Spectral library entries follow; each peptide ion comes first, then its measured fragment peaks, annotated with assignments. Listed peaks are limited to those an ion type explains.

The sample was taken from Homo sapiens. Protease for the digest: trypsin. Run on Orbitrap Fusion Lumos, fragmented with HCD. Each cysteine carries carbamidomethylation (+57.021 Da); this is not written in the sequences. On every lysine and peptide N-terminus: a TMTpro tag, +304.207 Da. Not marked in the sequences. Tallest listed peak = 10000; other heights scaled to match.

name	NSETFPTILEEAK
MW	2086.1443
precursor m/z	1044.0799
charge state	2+
peak_mz;INTENSITY;Ion
305.21;2272;intact tag
419.26;3620;b1
451.32;6193;y1
478.29;745;a2
506.29;1773;b2
522.36;5472;y2
607.34;1128;a3
635.33;4154;b3
651.40;3525;y3
708.38;1262;a4
718.37;1053;b4-H2O
736.38;5895;b4
780.44;3533;y4
855.45;3014;a5
865.44;1909;b5-H2O
883.45;9237;b5
893.53;4494;y5
1006.61;896;y6
1007.61;971;y6 iso1
1035.58;2965;parent-NH3²⁺
1063.54;813;b7-H2O
1081.55;2030;b7
1166.64;821;a8
1167.64;883;a8 iso1
1176.62;1233;b8-H2O
1194.63;2075;b8
1195.64;2557;b8 iso1
1204.71;7020;y8
1205.71;10000;y8 iso1
1307.72;1670;b9
1351.78;1077;y9
1436.76;1119;b10
1452.83;1061;y10
1453.83;1797;y10 iso1
1565.80;853;b11
END
How sure: near certain, 99%

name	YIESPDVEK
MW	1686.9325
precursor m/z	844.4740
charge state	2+
peak_mz;INTENSITY;Ion
305.21;4050;intact tag
440.28;2551;a1
451.32;6249;y1
468.28;10000;b1
553.37;714;a2
580.36;3787;y2
581.36;5174;b2
679.43;5047;y3
682.41;1109;a3
710.40;5182;b3
779.42;532;b4-H2O
797.44;5221;b4
891.51;6917;y5
978.54;3820;y6
1009.52;3099;b6
1010.52;3470;b6 iso1
1107.58;2022;y7
1108.59;3785;b7
1220.67;1318;y8
1237.63;1053;b8
END
How sure: near certain, 99%